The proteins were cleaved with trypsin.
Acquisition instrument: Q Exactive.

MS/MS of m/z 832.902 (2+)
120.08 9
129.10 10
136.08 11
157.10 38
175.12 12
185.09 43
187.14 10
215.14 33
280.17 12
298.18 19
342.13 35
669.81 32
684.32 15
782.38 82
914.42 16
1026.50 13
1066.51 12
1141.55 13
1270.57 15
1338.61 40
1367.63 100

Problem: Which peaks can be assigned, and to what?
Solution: 120.08 (Imm-F), 157.10 (a2), 175.12 (y1), 185.09 (b2), 280.17 (b3-H2O), 298.18 (b3), 342.13 (internal-PED), 684.32 (y11²⁺), 782.38 (y6), 1026.50 (y8), 1270.57 (y10), 1367.63 (y11)

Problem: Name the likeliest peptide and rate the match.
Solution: SPLPEDLMPEFSFR
Est. probability: 99%